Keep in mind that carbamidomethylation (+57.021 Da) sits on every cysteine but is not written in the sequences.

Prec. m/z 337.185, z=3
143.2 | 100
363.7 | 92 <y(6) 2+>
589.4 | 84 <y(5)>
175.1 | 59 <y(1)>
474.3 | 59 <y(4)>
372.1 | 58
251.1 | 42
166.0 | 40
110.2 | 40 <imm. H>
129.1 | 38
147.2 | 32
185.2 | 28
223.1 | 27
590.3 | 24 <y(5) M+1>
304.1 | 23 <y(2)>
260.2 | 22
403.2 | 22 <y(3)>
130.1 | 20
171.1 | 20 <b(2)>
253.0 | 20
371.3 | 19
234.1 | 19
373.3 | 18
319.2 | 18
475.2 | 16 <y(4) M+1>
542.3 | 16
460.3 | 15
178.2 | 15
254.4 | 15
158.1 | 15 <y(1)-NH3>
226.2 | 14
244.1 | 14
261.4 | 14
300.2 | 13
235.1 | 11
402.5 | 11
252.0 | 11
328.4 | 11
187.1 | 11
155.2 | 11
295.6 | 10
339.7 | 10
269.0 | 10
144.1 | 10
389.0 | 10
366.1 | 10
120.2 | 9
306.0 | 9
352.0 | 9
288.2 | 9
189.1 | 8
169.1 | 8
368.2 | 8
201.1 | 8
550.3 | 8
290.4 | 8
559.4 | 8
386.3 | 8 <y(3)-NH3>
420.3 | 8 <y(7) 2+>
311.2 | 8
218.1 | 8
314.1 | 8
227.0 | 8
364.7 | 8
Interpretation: GLLHDAVER (prob. 99%)
Monoisotopic mass: 1008.5352 Da; Bond coverage: 7 of 8; Observed mass: 1008.533 Da

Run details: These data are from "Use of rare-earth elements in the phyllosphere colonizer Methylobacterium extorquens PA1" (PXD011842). Sample species: Methylorubrum extorquens PA1. Enzyme: trypsin. Which instrument and fragmentation? Orbitrap Fusion and HCD. Low-resolution MS/MS; allow 0.5 m/z on fragment masses.